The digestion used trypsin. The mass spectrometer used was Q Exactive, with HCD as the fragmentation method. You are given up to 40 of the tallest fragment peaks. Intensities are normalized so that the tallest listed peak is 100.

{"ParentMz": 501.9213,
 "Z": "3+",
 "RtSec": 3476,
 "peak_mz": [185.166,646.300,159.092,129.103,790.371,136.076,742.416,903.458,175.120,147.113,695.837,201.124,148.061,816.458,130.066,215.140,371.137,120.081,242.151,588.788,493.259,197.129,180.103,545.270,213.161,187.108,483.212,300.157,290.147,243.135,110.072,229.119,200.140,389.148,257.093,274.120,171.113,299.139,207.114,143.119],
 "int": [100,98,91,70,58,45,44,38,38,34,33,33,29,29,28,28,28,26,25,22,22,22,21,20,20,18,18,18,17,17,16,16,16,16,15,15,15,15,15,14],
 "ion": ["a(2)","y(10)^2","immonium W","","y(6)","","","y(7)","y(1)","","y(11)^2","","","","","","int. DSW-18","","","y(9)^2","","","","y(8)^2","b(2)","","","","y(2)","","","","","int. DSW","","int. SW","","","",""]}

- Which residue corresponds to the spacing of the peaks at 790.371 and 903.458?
  The two peaks differ by 113.087; this matches leucine or isoleucine (L/I), residue mass 113.084.

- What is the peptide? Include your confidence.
  IVDSWINEKEDR (99%)

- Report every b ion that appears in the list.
  b2.

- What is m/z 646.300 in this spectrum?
  The identity of the m/z 646.300 peak is y(10)^2: the last 10 residues (DSWINEKEDR), charge 2+.